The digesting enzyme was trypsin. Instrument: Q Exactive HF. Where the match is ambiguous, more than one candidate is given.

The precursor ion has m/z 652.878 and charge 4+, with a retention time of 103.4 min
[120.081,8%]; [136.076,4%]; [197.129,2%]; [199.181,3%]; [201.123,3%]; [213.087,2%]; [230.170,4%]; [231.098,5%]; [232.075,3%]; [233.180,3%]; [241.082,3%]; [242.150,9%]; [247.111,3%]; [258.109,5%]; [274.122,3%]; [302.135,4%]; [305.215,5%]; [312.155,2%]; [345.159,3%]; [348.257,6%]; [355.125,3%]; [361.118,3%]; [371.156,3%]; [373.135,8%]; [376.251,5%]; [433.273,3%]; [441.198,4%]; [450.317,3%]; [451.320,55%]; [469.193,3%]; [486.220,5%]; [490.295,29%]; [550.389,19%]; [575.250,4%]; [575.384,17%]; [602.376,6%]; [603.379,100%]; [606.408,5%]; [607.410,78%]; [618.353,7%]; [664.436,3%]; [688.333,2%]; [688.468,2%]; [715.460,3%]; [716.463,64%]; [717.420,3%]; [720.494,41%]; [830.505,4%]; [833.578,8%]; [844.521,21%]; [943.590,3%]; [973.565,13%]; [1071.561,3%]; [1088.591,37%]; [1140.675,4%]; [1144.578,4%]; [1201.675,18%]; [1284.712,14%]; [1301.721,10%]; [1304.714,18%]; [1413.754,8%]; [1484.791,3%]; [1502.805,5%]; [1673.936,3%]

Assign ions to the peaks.
451.320 [y1+], 550.389 [y2+], 607.410 [y3+], 720.494 [y4+], 833.578 [y5+], 376.251 [b1+], 433.273 [b2+], 490.295 [b3+], 603.379 [b4+], 716.463 [b5+], 844.521 [b6+], 973.565 [b7+], 1088.591 [b8+], 1201.675 [b9+], 1502.805 [b12+], 1071.561 [b8-NH3+], 1284.712 [b10-H2O+], 1413.754 [b11-H2O+], 1484.791 [b12-H2O+], 348.257 [a1+], 575.384 [a4+], 688.468 [a5+], 213.087 [int. TE-H2O], 231.098 [int. TE], 232.075 [int. AC[+57.0215]], 242.150 [int. LQ], 258.109 [int. QE], 274.122 [int. C[+57.0215]L], 302.135 [int. TEA], 345.159 [int. AC[+57.0215]L], 355.125 [int. QED-H2O], 361.118 [int. EAC[+57.0215]], 373.135 [int. QED], 486.220 [int. LQED], 305.215 [cleaved tag]

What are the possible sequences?
[+304.2071]-AGGILQEDITEAC[+57.0215]LILGVK[+304.2071]
ID confidence: confident

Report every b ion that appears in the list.
b1, b2, b3, b4, b5, b6, b7, b8, b9 and b12.

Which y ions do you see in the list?
y1, y2, y3, y4 and y5.

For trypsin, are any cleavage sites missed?
It has none.